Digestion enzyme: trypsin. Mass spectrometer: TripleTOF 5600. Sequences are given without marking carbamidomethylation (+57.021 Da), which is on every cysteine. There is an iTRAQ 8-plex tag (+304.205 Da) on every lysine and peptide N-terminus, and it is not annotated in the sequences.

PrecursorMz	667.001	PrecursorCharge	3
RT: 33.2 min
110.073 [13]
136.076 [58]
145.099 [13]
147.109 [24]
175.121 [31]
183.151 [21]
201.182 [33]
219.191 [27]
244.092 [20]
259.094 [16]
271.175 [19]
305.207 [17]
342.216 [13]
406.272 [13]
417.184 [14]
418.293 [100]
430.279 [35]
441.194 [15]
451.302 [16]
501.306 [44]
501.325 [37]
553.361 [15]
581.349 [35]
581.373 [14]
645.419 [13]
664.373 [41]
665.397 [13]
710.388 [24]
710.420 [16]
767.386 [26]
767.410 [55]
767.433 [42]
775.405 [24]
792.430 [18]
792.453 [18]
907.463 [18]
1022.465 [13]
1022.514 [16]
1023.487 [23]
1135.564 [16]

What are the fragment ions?
y1 +R 175.121 | y4 +AAI 430.279 | y5 +A 501.306 | y6 +Y 664.373 | y7 +Q 792.430 | y8 +D 907.463 | y9 +D 1022.514 | y10 +L 1135.564 | b1 +L 418.293 | b2 +Y 581.349 | b3 +E 710.388 | b4 +G 767.433 | y2-NH3 271.175 | y3-NH3 342.216 | y7-NH3 775.405 | a2 553.361 | DQ internal 244.092 | PLDD internal 441.194 | imm. Y 136.076 | tag ion 305.207

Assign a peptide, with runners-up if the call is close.
LYEGPLDDQYAAAIR
Assignment confidence: 99%

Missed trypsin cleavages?
Zero.

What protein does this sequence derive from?
Tr-type G domain-containing protein (Ahy_B08g091358, A0A444Y212), residues 483 to 497; number of other genes with the same peptide: 5.